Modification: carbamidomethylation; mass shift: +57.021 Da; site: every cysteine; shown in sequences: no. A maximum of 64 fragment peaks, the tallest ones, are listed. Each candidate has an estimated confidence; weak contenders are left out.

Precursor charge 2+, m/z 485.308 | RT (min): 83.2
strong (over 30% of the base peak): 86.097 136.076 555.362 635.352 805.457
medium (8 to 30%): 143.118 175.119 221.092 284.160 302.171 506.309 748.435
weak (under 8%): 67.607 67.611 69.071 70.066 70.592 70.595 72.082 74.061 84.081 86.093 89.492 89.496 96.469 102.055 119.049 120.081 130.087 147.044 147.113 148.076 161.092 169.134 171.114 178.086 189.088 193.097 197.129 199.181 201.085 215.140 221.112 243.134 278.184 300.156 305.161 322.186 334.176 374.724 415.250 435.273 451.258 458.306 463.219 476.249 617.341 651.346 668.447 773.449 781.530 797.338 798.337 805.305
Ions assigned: y1+ at 175.119 | y4+ at 458.306 | y5+ at 555.362 | y5++ at 278.184 | y6+ at 668.447 | y7+ at 781.530 | b2+ at 189.088 | b3+ at 302.171 | b3-H2O+ at 284.160 | a1+ at 74.061 | a2+ at 161.092 | imm. P at 70.066 | imm. L/I at 86.097
Peptide: TSLLPGLLR
Reliability: 99%
Mods: none | Elemental formula: C44H80N12O12 | Calculated mass: 968.6019 Da | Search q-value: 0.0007 | Protein match: Phenylalanine--tRNA ligase beta subunit (WBGene00112170, A0A2A6B737) | Location: 473-481 | Organism: Pristionchus pacificus | Measured neutral mass: 968.601 Da | Order taken from the database: T1-S2, G6-L8
Probably co-isolated: YGIEALFR (2+, m/z 484.76): b2+ at 221.092 | y2+ at 322.186 | b3+ at 334.176 | y3+ at 435.273 | b4+ at 463.219 | y4+ at 506.309 | y5+ at 635.352 | y6+ at 748.435 | y7+ at 805.457

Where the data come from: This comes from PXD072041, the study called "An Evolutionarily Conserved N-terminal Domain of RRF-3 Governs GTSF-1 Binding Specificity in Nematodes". The study's record names Caenorhabditis briggsae and Pristionchus pacificus. The sample: material: whole animals (gravid adults); genotype: wild type; treatment: IgG control (rabbit IgG); time: adult; extract: immunoprecipitation. Enzyme used for proteolysis: trypsin. For these measurements the instrument was Q Exactive Plus and fragmentation was done by HCD.